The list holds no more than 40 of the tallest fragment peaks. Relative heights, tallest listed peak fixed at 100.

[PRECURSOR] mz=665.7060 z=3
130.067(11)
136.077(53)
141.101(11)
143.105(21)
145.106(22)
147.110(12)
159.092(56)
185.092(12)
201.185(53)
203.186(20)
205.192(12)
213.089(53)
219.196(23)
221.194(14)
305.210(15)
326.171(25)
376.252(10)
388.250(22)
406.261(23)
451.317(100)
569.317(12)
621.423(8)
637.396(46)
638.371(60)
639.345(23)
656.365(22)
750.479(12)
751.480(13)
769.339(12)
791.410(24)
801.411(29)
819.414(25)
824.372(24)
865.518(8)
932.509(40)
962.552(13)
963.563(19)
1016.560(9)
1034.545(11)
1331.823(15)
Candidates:
#1 [+304.2054]-TYSYLTPDLWK[+304.2054] (0.99)
Modifications: an iTRAQ 8-plex tag on the N-terminus and an iTRAQ 8-plex tag on K11
Formula: C81[13C]14H143N19[15N]2O25
Precursor error: -0.6 ppm
Matched intensity: 48%
Precursor neutral mass: 1994.096 Da
Order not shown by the fragments: none
Peak annotations:
130.067(11) <n/a>
136.077(53) <imm Y>
141.101(11) <n/a>
143.105(21) <n/a>
145.106(22) <n/a>
147.110(12) <n/a>
159.092(56) <imm W>
185.092(12) <n/a>
201.185(53) <n/a>
203.186(20) <n/a>
205.192(12) <n/a>
213.089(53) <n/a>
219.196(23) <n/a>
221.194(14) <n/a>
305.210(15) <tag ion>
326.171(25) <internal-PDL>
376.252(10) <n/a>
388.250(22) <n/a>
406.261(23) <b1>
451.317(100) <y1>
569.317(12) <b2>
621.423(8) <n/a>
637.396(46) <y2>
638.371(60) <n/a>
639.345(23) <n/a>
656.365(22) <b3>
750.479(12) <y3>
751.480(13) <n/a>
769.339(12) <n/a>
791.410(24) <n/a>
801.411(29) <b4-H2O>
819.414(25) <b4>
824.372(24) <n/a>
865.518(8) <y4>
932.509(40) <b5>
962.552(13) <y5>
963.563(19) <n/a>
1016.560(9) <n/a>
1034.545(11) <n/a>
1331.823(15) <n/a>

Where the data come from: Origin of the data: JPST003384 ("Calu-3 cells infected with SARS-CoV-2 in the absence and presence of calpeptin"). Species sampled: Homo sapiens. Proteolysis was carried out with trypsin. The data come from TripleTOF 5600.